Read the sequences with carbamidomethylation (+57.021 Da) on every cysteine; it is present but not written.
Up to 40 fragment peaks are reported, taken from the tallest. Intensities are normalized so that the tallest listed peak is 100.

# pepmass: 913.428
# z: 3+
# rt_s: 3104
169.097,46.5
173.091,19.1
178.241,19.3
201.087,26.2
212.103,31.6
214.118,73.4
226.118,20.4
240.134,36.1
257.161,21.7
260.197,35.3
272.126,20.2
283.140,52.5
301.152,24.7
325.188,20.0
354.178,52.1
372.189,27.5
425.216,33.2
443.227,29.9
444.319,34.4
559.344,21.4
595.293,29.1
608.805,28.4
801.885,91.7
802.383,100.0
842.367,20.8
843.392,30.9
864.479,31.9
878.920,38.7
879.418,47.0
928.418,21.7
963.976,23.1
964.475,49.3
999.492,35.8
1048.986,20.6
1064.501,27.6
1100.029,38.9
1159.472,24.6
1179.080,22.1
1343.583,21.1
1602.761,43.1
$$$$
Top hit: AAAASAAEAGIAT(+79.97)PGTEGERDSDDALLK
Estimated confidence: very likely
Explained intensity: 59%
Bonds covered: 7 of 27
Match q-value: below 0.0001
Measured neutral mass: 2737.262 Da
Order not fixed by the main ion series: A4-S5, A7-T13, P14-D23, A25-L26, L27-K28
Matched peaks: int(AE-28) = 173.091, int(AE) = 201.087, b3 = 214.118, y2 = 260.197, int(AAE) = 272.126, int(AAAS) = 301.152, b5-18 = 354.178, b5 = 372.189, b6-18 = 425.216, b6 = 443.227, y4 = 444.319, y5 = 559.344, y15^2+ = 801.885, y15^2+ 13C = 802.383, y17-98^2+ = 878.920, y17-98^2+ 13C = 879.418, y19-98^2+ = 963.976, y19-98^2+ 13C = 964.475, y20-98^2+ = 999.492, y15 = 1602.761

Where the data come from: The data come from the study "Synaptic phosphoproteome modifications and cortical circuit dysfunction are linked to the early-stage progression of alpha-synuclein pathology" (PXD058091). Sample source (organism): Mus musculus. Conditions of this sample: strain: C57; material: sensorimotor cortex homogenate; treatment: monomeric alpha-synuclein (control); time: 3 months post-injection; extract: phosphopeptide enrichment (PolyMAC). Protein cleavage by trypsin. Mass spectrometer Orbitrap Fusion Lumos, fragmentation HCD.